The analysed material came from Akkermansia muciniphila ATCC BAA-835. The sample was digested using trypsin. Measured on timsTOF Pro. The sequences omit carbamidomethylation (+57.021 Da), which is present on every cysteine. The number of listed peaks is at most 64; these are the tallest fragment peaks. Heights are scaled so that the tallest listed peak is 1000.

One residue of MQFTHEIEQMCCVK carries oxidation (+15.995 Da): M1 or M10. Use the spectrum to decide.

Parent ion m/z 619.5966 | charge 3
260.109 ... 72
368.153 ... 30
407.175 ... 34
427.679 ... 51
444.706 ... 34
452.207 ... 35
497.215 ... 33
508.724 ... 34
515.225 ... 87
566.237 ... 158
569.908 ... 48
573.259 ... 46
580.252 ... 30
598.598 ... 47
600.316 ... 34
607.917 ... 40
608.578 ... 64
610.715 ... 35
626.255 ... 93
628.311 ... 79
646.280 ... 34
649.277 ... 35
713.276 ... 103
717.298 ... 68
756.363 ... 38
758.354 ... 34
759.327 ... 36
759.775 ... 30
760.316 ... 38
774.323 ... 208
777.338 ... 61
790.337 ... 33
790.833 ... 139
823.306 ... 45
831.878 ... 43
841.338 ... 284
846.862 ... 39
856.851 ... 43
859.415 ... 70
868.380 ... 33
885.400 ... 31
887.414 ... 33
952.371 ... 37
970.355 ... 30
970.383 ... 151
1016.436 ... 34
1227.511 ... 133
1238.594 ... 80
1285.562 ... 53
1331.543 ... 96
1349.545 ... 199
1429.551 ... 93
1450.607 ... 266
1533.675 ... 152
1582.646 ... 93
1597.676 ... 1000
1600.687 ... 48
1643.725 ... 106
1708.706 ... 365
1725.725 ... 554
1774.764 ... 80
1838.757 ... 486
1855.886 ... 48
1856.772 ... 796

Ion evidence (y6 at 841.338, y12 at 1597.676 and y13 at 1725.725) fits M10, not M1. The residue carrying it is M10: MQFTHEIEQM(ox)CCVK.

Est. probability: 99%
Peak labels:
566.237 → y4
713.276 → y5
841.338 → y6
970.383 → y7
1349.545 → y10
1450.607 → y11
1597.676 → y12
1725.725 → y13
260.109 → b2
407.175 → b3
774.323 → b6
887.414 → b7
1016.436 → b8
508.724 → b8(2+)
646.280 → b10(2+)
649.277 → y5-CH4SO
777.338 → y6-CH4SO
952.371 → y7-H2O
1285.562 → y10-CH4SO
1331.543 → y10-H2O
1533.675 → y12-CH4SO
790.337 → y12-H2O(2+)
790.833 → y12-NH3(2+)
1708.706 → y13-NH3
717.298 → b11-H2O(2+)
859.415 → a7
1856.772 → p
368.153 → int(THE)
515.225 → int(FTHE)